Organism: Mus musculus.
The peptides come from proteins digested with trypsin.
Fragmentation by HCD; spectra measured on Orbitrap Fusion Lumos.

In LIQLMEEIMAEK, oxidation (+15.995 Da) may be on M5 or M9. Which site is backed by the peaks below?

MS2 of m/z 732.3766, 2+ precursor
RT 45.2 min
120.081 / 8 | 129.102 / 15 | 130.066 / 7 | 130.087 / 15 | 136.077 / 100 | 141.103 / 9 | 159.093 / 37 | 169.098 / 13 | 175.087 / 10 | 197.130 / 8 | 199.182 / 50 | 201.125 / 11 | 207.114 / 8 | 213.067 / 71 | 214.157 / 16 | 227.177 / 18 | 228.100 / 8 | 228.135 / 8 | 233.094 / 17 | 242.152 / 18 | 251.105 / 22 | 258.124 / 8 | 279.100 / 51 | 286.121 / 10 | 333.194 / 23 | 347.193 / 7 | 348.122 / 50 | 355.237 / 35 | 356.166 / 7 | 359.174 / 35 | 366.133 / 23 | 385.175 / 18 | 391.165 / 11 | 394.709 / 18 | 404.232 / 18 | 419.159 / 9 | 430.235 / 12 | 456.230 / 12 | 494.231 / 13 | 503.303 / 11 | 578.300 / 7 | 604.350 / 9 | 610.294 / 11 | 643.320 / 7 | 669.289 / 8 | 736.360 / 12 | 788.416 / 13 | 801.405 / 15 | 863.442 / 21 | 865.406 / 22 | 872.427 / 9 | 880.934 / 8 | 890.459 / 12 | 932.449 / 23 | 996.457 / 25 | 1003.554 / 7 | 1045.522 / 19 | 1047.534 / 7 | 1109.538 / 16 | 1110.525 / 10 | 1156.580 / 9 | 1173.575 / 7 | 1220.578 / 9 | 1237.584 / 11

The site is M9, and the peptide is written LIQLMEEIM[Oxidation]AEK. y_4 at 494.231, y_6 at 736.360 and y_7 at 865.406 can be explained by M9 but not by M5.

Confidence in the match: 99%
Marked peaks: M[Oxidation]AE internal at 348.122, a_2 at 199.182, b_3 at 355.237, y_8 at 996.457, y_8-CH4SO at 932.449, y_7 at 865.406, b_2 at 227.177, y_9 at 1109.538, y_7-CH4SO at 801.405, y_1-H2O at 129.102, y_1-NH3 at 130.087, y_4 at 494.231, y_4-CH4SO at 430.235, y_6 at 736.360, y_10-H2O^2 at 610.294, y_10 at 1237.584, y_10-NH3 at 1220.578, y_3 at 347.193